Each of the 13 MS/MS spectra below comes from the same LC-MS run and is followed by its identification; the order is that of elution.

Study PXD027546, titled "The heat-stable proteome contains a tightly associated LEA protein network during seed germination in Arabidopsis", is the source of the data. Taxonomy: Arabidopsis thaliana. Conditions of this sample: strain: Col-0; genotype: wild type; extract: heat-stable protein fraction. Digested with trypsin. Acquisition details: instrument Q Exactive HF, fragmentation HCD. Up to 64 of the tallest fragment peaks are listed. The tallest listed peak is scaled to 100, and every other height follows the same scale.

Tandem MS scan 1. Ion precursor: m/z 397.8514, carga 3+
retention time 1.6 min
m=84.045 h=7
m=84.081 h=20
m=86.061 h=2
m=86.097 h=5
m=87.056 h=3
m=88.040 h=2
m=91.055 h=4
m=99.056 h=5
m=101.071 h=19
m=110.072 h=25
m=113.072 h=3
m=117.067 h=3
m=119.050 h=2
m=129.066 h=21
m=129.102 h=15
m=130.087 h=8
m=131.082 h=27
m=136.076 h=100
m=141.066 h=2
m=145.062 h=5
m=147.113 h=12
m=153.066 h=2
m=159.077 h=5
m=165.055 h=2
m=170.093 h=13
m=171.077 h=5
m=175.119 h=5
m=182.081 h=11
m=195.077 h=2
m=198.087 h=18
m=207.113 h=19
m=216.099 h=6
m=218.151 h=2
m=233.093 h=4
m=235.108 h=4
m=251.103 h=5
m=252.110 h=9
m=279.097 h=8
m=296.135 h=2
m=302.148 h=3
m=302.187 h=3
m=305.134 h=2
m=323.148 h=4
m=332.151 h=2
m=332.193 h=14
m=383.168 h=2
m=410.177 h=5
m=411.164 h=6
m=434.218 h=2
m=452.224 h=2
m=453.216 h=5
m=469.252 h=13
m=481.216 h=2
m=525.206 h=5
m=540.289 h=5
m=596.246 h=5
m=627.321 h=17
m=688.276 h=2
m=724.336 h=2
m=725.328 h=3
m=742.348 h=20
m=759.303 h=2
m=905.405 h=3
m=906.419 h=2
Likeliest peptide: AGSAYDSAHNAK, 99%
PTMs: none | Elemental formula: C49H74N16O19 | Calculated monoisotopic mass: 1190.5316 Da | Error: +0.6 ppm
Fragment annotation: 147.11 y1; 218.15 y2; 332.19 y3; 469.25 y4; 540.29 y5; 627.32 y6; 742.35 y7; 905.41 y8; 129.07 b2; 216.10 b3; 129.10 y1-H2O; 130.09 y1-NH3; 452.22 y4-NH3; 724.34 y7-H2O; 725.33 y7-NH3; 198.09 b3-H2O; 101.07 a2; 117.07 int(GS-CO); 131.08 int(SA-CO); 141.07 int(SA-H2O); 145.06 int(GS); 159.08 int(SA); 207.11 int(AY-CO); 235.11 int(AY); 251.10 int(YD-CO); 252.11 int(HN); 279.10 int(YD); 296.14 int(SAH); 323.15 int(AHN); 410.18 int(SAHN); 411.16 int(DSAH); 84.08 Imm-K-NH3; 87.06 Imm-N; 88.04 Imm-D; 110.07 Imm-H; 136.08 Imm-Y

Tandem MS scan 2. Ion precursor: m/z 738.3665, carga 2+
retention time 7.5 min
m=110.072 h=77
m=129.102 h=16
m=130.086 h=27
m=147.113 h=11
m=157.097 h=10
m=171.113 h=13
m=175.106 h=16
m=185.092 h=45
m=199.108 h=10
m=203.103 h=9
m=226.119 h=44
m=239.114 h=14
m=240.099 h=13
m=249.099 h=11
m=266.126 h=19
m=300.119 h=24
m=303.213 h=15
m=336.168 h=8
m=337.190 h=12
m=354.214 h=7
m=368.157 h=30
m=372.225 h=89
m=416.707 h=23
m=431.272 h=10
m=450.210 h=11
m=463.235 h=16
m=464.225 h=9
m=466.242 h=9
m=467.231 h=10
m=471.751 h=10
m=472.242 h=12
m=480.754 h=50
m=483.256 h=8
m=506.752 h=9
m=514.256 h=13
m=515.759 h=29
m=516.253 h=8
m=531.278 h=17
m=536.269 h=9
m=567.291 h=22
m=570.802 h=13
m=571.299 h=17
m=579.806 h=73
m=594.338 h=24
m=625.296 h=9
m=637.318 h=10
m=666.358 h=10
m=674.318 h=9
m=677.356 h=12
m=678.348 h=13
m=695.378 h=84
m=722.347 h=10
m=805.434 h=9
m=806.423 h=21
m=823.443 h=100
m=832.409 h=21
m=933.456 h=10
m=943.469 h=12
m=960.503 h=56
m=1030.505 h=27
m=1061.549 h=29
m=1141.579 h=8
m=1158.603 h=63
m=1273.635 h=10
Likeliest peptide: TTDPTHQTYQRK, 99%
PTMs: none | Elemental formula: C62H98N20O22 | Calculated monoisotopic mass: 1474.7165 Da | Error: +1.3 ppm
Fragment annotation: 147.11 y1; 303.21 y2; 431.27 y3; 594.34 y4; 695.38 y5; 823.44 y6; 960.50 y7; 480.75 y7²⁺; 1061.55 y8; 531.28 y8²⁺; 1158.60 y9; 579.81 y9²⁺; 1273.64 y10; 637.32 y10²⁺; 203.10 b2; 129.10 y1-H2O; 130.09 y1-NH3; 805.43 y6-H2O; 806.42 y6-NH3; 943.47 y7-NH3; 471.75 y7-H2O²⁺; 472.24 y7-NH3²⁺; 1141.58 y9-NH3; 570.80 y9-H2O²⁺; 185.09 b2-H2O; 300.12 b3-H2O; 175.11 a2; 171.11 int(PT-CO); 199.11 int(PT); 239.11 int(TH); 266.13 int(HQ); 336.17 int(PTH); 464.23 int(PTHQ); 110.07 Imm-H; 571.30 y9-H2O²⁺+i

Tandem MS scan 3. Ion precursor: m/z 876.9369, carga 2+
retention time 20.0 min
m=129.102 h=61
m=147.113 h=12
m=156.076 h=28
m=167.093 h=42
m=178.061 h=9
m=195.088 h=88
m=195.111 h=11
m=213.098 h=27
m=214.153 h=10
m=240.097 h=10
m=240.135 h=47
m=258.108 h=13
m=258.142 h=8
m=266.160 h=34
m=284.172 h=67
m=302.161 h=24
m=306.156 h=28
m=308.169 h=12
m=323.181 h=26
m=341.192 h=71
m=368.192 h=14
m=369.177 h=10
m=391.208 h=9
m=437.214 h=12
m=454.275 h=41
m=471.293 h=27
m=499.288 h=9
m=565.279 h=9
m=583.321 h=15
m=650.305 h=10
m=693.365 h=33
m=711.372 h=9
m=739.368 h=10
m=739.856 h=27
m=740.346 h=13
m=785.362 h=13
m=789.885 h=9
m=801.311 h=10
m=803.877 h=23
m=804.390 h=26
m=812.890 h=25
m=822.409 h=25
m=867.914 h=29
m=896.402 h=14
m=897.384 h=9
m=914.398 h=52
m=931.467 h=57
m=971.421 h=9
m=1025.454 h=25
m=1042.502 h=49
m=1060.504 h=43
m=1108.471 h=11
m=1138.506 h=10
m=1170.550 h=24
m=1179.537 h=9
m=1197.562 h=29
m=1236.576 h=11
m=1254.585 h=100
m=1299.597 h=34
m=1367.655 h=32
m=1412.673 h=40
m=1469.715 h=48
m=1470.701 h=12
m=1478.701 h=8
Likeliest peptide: KEQLGHEGYQEIGHK, 99%
PTMs: none | Elemental formula: C76H117N23O25 | Calculated monoisotopic mass: 1751.8591 Da | Error: +0.1 ppm
Fragment annotation: 147.11 y1; 284.17 y2; 341.19 y3; 454.28 y4; 583.32 y5; 711.37 y6; 931.47 y8; 1060.50 y9; 1197.56 y10; 1254.59 y11; 1367.66 y12; 812.89 y14²⁺; 258.14 b2; 499.29 b4; 693.37 b6; 822.41 b7; 1042.50 b9; 1170.55 b10; 1299.60 b11; 650.31 b11²⁺; 1412.67 b12; 1469.72 b13; 803.88 b14²⁺; 129.10 y1-H2O; 266.16 y2-H2O; 323.18 y3-H2O; 1179.54 y10-H2O; 1236.58 y11-H2O; 1478.70 y13-NH3; 739.37 y13-H2O²⁺; 739.86 y13-NH3²⁺; 240.14 b2-H2O; 368.19 b3-H2O; 369.18 b3-NH3; 804.39 b7-H2O; 1025.45 b9-NH3; 471.29 a4; 167.09 int(GH-CO); 195.09 int(GH); 240.10 int(EQ-H2O); 258.11 int(EQ); 308.17 int(LGH); 437.21 int(LGHE)

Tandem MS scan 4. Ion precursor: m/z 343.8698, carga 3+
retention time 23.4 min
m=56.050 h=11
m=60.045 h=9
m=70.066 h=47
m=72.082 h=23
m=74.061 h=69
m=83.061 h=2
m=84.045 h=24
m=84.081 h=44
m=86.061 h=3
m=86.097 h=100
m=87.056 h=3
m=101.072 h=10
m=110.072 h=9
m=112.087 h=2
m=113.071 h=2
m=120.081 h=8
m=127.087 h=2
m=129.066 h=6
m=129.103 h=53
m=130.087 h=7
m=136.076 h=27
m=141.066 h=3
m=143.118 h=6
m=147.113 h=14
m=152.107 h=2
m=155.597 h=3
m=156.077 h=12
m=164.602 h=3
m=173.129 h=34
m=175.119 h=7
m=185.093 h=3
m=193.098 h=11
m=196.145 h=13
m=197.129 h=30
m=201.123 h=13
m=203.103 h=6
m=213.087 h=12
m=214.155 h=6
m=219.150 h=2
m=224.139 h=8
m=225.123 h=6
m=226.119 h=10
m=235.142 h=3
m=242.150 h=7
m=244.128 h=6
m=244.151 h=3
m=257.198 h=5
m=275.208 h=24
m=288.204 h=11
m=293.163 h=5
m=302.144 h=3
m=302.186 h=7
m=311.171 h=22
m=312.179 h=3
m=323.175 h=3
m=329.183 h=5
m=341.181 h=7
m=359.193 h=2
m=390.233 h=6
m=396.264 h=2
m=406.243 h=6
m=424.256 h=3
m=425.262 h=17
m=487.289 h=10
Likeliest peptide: QLSLTPDKK, 99%
PTMs: none | Elemental formula: C45H80N12O15 | Calculated monoisotopic mass: 1028.5866 Da | Error: +0.9 ppm
Fragment annotation: 147.11 y1; 74.06 y1²⁺; 275.21 y2; 390.23 y3; 487.29 y4; 244.15 y4²⁺; 242.15 b2; 329.18 b3; 129.10 y1-H2O; 130.09 y1-NH3; 257.20 y2-H2O; 235.14 y4-H2O²⁺; 224.14 b2-H2O; 225.12 b2-NH3; 311.17 b3-H2O; 424.26 b4-H2O; 101.07 a1; 214.16 a2; 173.13 int(LS-CO); 185.09 int(PD-CO); 201.12 int(LS); 213.09 int(PD); 244.13 int(DK); 341.18 int(PDK); 60.05 Imm-S; 70.07 Imm-P; 84.05 Imm-Q-NH3; 84.08 Imm-K-NH3; 86.10 Imm-L/I

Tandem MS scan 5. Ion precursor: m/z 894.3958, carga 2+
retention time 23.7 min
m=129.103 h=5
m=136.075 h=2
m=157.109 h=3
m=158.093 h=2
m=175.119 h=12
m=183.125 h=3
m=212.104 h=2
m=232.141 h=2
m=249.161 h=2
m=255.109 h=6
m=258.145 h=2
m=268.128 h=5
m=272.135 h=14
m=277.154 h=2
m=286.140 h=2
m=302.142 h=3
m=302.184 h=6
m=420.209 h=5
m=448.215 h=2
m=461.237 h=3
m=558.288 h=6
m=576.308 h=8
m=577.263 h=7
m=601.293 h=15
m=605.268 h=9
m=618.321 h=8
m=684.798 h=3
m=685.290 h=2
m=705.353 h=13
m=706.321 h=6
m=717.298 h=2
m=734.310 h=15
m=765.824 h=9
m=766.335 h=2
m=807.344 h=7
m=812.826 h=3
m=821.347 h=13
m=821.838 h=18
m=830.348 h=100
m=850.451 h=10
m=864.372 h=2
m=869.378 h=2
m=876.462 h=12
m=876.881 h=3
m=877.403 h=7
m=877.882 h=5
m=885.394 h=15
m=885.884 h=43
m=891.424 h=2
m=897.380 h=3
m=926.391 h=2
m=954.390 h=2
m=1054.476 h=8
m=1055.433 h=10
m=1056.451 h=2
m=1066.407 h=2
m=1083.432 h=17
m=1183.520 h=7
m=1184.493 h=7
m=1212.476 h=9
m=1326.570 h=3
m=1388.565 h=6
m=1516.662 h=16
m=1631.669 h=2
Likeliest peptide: RDFGEEYGEERGSEK, 99%
PTMs: none | Elemental formula: C74H110N22O30 | Calculated monoisotopic mass: 1786.7758 Da | Error: +0.7 ppm
Fragment annotation: 420.21 y4; 576.31 y5; 705.35 y6; 891.42 y8; 1054.48 y9; 1183.52 y10; 685.29 y12²⁺; 1516.66 y13; 1631.67 y14; 272.14 b2; 605.27 b5; 734.31 b6; 897.38 b7; 954.39 b8; 1083.43 b9; 1212.48 b10; 684.80 b11²⁺; 821.35 b14²⁺; 129.10 y1-H2O; 258.15 y2-H2O; 807.34 y14-H2O²⁺; 255.11 b2-NH3; 717.30 b6-NH3; 1066.41 b9-NH3; 812.83 b14-NH3²⁺; 869.38 a7; 885.39 precursor-H2O²⁺; 885.88 precursor-NH3²⁺; 136.08 Imm-Y

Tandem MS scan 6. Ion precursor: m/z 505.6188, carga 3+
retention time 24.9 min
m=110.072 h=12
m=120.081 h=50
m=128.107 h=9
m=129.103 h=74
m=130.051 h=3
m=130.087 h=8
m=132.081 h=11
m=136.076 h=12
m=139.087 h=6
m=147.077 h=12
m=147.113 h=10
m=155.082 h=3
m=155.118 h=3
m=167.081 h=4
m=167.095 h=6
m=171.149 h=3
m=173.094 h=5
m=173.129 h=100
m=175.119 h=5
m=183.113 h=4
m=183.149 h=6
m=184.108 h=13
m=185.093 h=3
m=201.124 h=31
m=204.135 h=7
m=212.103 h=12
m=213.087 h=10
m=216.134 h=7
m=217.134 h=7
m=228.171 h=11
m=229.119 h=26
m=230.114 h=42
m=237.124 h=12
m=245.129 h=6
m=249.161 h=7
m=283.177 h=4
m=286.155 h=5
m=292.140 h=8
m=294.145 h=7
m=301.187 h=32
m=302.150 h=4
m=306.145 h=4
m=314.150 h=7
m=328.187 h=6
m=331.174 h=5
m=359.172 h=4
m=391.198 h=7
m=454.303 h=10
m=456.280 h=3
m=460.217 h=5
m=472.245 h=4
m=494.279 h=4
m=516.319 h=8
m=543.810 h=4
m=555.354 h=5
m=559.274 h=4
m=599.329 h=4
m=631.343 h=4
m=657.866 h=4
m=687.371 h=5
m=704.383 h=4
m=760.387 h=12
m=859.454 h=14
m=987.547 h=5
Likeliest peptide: TVVEVKVEDSKPGK, 99%
PTMs: none | Elemental formula: C66H115N17O23 | Calculated monoisotopic mass: 1513.8352 Da | Error: -0.4 ppm
Fragment annotation: 147.11 y1; 204.14 y2; 301.19 y3; 516.32 y5; 631.34 y6; 760.39 y7; 859.45 y8; 987.55 y9; 494.28 y9²⁺; 543.81 y10²⁺; 657.87 y12²⁺; 201.12 b2; 129.10 y1-H2O; 130.09 y1-NH3; 283.18 y3-H2O; 183.11 b2-H2O; 599.33 b11-NH3²⁺; 173.13 a2; 328.19 int(VVE); 456.28 int(VEVK)

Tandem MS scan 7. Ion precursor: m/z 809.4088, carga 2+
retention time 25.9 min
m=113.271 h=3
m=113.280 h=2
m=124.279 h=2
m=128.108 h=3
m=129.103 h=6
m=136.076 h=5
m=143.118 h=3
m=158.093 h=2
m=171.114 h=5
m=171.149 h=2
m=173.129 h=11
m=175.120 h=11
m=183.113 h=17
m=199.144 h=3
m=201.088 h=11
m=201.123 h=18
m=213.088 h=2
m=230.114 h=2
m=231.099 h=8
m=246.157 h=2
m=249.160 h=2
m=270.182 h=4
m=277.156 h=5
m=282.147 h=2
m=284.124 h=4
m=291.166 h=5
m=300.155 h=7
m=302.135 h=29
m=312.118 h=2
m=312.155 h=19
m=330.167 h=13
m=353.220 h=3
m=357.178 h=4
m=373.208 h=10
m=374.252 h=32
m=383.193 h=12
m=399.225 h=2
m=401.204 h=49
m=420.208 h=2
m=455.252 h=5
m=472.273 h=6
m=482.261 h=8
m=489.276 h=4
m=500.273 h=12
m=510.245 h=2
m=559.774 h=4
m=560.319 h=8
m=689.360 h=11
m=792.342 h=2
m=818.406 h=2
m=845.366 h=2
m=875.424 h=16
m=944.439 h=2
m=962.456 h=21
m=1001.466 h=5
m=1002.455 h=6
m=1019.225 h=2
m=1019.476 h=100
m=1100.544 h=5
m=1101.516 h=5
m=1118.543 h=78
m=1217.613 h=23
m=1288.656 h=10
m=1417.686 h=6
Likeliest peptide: VTEAVVGSGEEADKAR, 99%
PTMs: none | Elemental formula: C66H112N20O27 | Calculated monoisotopic mass: 1616.8006 Da | Error: +1.5 ppm
Fragment annotation: 175.12 y1; 246.16 y2; 374.25 y3; 489.28 y4; 560.32 y5; 689.36 y6; 818.41 y7; 875.42 y8; 962.46 y9; 1019.48 y10; 510.25 y10²⁺; 1118.54 y11; 559.77 y11²⁺; 1217.61 y12; 1288.66 y13; 1417.69 y14; 201.12 b2; 330.17 b3; 401.20 b4; 500.27 b5; 158.09 y1-NH3; 944.44 y9-H2O; 1001.47 y10-H2O; 1002.46 y10-NH3; 1100.54 y11-H2O; 1101.52 y11-NH3; 183.11 b2-H2O; 312.16 b3-H2O; 383.19 b4-H2O; 482.26 b5-H2O; 173.13 a2; 373.21 a4; 143.12 int(AV-CO); 171.11 int(AV); 171.15 int(VV-CO); 199.14 int(VV); 201.09 int(EA); 213.09 int(TE-H2O); 231.10 int(TE); 270.18 int(AVV); 282.15 int(EAV-H2O); 284.12 int(TEA-H2O); 300.16 int(EAV); 302.14 int(TEA); 399.23 int(EAVV)

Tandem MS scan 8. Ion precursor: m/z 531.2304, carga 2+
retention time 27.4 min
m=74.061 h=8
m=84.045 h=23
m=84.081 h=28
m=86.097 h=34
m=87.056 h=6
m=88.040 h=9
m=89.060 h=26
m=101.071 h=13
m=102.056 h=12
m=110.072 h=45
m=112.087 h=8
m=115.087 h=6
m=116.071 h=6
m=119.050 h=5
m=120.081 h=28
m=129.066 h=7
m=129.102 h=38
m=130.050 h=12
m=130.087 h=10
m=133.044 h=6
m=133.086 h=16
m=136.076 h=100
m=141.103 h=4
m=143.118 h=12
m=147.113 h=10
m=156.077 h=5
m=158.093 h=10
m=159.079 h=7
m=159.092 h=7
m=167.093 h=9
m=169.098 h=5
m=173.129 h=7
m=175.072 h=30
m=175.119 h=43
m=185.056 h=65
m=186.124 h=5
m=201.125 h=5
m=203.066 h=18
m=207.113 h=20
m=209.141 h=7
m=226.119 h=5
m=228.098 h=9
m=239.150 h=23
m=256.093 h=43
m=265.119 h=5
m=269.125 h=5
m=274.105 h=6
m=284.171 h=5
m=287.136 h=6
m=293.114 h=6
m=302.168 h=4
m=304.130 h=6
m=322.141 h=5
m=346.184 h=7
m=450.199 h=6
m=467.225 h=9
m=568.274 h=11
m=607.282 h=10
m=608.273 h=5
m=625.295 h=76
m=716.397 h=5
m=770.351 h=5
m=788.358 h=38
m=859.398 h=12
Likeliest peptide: DSAYGTYER, 99%
PTMs: none | Elemental formula: C45H64N12O18 | Calculated monoisotopic mass: 1060.4462 Da | Error: +0.1 ppm
Fragment annotation: 175.12 y1; 467.23 y3; 568.27 y4; 625.30 y5; 788.36 y6; 859.40 y7; 203.07 b2; 274.11 b3; 158.09 y1-NH3; 287.14 y2-NH3; 450.20 y3-NH3; 607.28 y5-H2O; 608.27 y5-NH3; 770.35 y6-H2O; 185.06 b2-H2O; 256.09 b3-H2O; 88.04 a1; 175.07 a2; 265.12 int(TY); 293.11 int(YE); 304.13 int(SAY-H2O); 322.14 int(SAY); 74.06 Imm-T; 84.05 Imm-E-H2O; 102.06 Imm-E; 112.09 Imm-R-NH3; 136.08 Imm-Y

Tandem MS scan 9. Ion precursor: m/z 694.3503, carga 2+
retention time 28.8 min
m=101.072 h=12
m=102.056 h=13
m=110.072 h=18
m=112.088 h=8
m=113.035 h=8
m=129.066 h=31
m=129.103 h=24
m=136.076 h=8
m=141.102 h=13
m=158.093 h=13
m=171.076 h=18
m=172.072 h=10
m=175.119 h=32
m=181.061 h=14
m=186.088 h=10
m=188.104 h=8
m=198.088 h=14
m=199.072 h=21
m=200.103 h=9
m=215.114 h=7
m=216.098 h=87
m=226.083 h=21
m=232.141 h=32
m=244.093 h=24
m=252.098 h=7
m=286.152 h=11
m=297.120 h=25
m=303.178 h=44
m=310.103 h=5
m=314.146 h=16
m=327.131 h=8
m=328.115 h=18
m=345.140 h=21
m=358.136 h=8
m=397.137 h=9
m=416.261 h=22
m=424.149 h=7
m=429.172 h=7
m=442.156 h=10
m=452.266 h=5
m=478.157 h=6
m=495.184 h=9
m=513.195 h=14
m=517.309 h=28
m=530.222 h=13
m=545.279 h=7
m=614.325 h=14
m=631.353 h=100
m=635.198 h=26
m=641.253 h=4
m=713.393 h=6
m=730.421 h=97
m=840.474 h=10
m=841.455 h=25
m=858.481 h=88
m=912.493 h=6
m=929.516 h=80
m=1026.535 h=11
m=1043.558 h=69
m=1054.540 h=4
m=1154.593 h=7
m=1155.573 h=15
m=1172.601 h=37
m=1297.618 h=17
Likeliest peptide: TNENAQVNTLAGR, 99%
PTMs: none | Elemental formula: C55H94N20O22 | Calculated monoisotopic mass: 1386.6852 Da | Error: +0.6 ppm
Fragment annotation: 175.12 y1; 232.14 y2; 303.18 y3; 416.26 y4; 517.31 y5; 631.35 y6; 730.42 y7; 858.48 y8; 929.52 y9; 1043.56 y10; 1172.60 y11; 216.10 b2; 345.14 b3; 530.22 b5; 158.09 y1-NH3; 215.11 y2-NH3; 286.15 y3-NH3; 614.33 y6-NH3; 713.39 y7-NH3; 840.47 y8-H2O; 841.46 y8-NH3; 912.49 y9-NH3; 1026.54 y10-NH3; 1154.59 y11-H2O; 1155.57 y11-NH3; 198.09 b2-H2O; 199.07 b2-NH3; 327.13 b3-H2O; 328.12 b3-NH3; 442.16 b4-NH3; 513.20 b5-NH3; 641.25 b6-NH3; 188.10 a2; 129.07 int(AG); 186.09 int(NA); 200.10 int(AQ); 226.08 int(NE-H2O); 244.09 int(NE); 314.15 int(NAQ); 358.14 int(NEN); 429.17 int(NENA); 101.07 Imm-Q; 102.06 Imm-E; 112.09 Imm-R-NH3

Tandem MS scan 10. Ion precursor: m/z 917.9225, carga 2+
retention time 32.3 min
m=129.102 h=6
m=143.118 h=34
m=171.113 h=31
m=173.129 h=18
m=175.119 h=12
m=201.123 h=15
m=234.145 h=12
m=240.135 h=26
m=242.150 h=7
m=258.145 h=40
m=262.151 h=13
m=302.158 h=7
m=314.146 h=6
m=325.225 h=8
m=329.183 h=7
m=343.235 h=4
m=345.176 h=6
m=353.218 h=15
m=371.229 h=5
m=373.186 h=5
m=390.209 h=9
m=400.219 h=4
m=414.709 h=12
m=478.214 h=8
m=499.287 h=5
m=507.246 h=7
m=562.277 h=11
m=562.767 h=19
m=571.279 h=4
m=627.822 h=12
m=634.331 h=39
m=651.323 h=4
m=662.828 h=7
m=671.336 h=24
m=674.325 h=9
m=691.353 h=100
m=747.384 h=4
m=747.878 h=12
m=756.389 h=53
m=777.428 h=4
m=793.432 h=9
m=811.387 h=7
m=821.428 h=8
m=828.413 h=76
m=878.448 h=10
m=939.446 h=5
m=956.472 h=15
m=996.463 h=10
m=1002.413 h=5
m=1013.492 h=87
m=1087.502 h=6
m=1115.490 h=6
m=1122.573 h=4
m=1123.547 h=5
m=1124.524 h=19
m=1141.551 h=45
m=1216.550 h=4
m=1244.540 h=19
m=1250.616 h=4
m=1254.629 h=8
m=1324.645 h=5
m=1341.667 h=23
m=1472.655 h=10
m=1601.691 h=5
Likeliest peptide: SGGERAEEEGIEIDESK, 90%
PTMs: none | Elemental formula: C73H119N21O34 | Calculated monoisotopic mass: 1833.8228 Da | Error: +4.1 ppm
Fragment annotation: 234.15 y2; 478.21 y4; 1002.41 b10; 1115.49 b11; 1244.54 b12; 1472.66 b14; 1601.69 b15; 129.10 y1-H2O; 345.18 y3-H2O; 1087.50 a11; 1216.55 a12

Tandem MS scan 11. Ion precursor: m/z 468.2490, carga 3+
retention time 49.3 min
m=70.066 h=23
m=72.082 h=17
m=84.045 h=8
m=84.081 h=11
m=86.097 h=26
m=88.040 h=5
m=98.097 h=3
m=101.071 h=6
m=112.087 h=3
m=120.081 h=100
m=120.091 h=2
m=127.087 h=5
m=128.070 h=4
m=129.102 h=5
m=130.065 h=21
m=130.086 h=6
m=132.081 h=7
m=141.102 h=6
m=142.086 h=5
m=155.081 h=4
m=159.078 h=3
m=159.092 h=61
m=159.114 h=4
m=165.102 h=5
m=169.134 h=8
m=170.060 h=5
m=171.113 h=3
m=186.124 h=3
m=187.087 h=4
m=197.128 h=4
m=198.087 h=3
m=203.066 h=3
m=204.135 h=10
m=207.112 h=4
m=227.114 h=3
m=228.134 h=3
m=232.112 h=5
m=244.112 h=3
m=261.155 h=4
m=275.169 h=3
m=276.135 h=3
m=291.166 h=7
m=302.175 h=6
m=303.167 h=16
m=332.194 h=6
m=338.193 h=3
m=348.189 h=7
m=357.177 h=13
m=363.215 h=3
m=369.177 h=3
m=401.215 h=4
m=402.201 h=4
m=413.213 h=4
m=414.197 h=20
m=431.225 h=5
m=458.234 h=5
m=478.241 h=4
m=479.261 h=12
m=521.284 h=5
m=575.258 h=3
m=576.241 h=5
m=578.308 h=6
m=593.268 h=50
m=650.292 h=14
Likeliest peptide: VSDAAGLGGPVFGAGK, 90%
PTMs: none | Elemental formula: C62H99N17O20 | Calculated monoisotopic mass: 1401.7252 Da | Error: -0.0 ppm
Fragment annotation: 204.14 y2; 275.17 y3; 332.19 y4; 479.26 y5; 338.19 y7²⁺; 129.10 y1-H2O; 130.09 y1-NH3; 186.12 y2-H2O; 159.11 a2; 228.13 int(GLG); 276.14 int(FGA); 401.22 int(GPVF); 70.07 Imm-P; 72.08 Imm-V; 84.08 Imm-K-NH3; 86.10 Imm-L/I; 88.04 Imm-D; 120.08 Imm-F

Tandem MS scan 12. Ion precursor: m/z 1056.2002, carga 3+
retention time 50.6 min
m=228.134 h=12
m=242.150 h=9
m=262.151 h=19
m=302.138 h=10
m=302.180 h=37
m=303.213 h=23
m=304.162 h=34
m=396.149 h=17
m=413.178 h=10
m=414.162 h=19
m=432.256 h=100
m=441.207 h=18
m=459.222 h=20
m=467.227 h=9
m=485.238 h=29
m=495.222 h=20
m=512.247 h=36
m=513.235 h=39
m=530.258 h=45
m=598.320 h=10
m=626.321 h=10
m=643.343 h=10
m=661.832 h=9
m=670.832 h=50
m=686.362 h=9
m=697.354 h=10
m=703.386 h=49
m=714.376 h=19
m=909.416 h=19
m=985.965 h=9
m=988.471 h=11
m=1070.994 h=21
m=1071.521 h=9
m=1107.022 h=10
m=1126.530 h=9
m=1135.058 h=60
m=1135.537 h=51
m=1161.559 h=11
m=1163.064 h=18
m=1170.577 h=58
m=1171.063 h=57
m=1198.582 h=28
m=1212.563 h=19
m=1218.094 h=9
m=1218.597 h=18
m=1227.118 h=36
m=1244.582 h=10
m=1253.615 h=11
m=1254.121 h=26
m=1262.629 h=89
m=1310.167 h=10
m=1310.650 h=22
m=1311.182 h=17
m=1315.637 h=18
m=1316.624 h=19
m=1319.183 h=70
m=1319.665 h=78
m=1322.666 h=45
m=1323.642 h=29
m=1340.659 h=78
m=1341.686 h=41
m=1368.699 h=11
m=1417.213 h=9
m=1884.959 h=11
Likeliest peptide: ASGTNVIALAGVAASAQSAADHNATVDRDERK, 90%
PTMs: none | Elemental formula: C129H216N44O49 | Calculated monoisotopic mass: 3165.5763 Da | Error: +0.8 ppm
Fragment annotation: 303.21 y2; 432.26 y3; 703.39 y5; 1340.66 y11; 670.83 y11²⁺; 985.97 y18²⁺; 1135.06 y22²⁺; 1170.58 y23²⁺; 1227.12 y24²⁺; 1262.63 y25²⁺; 1319.18 y26²⁺; 1368.70 y27²⁺; 530.26 b6; 643.34 b7; 714.38 b8; 1310.65 b28²⁺; 686.36 y5-NH3; 1322.67 y11-H2O; 1323.64 y11-NH3; 661.83 y11-H2O²⁺; 1126.53 y22-NH3²⁺; 1161.56 y23-H2O²⁺; 1218.09 y24-H2O²⁺; 1218.60 y24-NH3²⁺; 1253.62 y25-H2O²⁺; 1254.12 y25-NH3²⁺; 1310.17 y26-H2O²⁺; 1417.21 y28-NH3²⁺; 413.18 b5-H2O; 414.16 b5-NH3; 512.25 b6-H2O; 513.24 b6-NH3; 626.32 b7-NH3; 697.35 b8-NH3; 228.13 int(AGV); 242.15 int(LAG)

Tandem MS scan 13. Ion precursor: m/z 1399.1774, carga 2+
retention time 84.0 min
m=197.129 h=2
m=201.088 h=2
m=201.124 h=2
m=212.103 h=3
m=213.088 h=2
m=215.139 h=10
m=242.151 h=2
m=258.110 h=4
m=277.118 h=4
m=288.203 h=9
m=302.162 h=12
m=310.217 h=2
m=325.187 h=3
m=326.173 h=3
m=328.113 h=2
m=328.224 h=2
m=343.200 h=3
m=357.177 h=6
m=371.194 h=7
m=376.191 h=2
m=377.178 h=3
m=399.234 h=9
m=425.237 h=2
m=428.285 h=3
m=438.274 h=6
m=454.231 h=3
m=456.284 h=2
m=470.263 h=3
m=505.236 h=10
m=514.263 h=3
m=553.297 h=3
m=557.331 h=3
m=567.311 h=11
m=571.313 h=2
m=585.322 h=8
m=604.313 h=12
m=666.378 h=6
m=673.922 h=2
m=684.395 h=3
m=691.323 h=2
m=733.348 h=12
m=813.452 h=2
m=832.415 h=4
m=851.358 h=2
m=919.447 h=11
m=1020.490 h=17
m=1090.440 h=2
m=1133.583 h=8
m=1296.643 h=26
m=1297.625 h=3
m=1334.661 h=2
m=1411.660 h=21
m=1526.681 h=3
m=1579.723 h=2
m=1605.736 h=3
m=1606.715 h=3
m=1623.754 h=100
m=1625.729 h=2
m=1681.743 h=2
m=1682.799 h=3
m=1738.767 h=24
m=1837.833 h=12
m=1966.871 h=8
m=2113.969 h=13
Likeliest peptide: TLLGAEVFEVDPDDYITSVEVQSDR, 99%
PTMs: none | Elemental formula: C122H189N29O46 | Calculated monoisotopic mass: 2796.3341 Da | Error: +2.2 ppm
Fragment annotation: 377.18 y3; 505.24 y4; 604.31 y5; 733.35 y6; 832.42 y7; 919.45 y8; 1020.49 y9; 1133.58 y10; 1296.64 y11; 1411.66 y12; 1526.68 y13; 1623.75 y14; 1738.77 y15; 1837.83 y16; 1966.87 y17; 2113.97 y18; 215.14 b2; 328.22 b3; 456.28 b5; 585.32 b6; 684.40 b7; 1605.74 y14-H2O; 1606.72 y14-NH3; 197.13 b2-H2O; 310.22 b3-H2O; 438.27 b5-H2O; 567.31 b6-H2O; 666.38 b7-H2O; 813.45 b8-H2O; 428.29 a5; 557.33 a6; 201.09 int(AE); 213.09 int(DP); 242.15 int(LGA); 258.11 int(GAE); 277.12 int(FE); 328.11 int(DPD); 357.18 int(EVQ); 371.19 int(LGAE)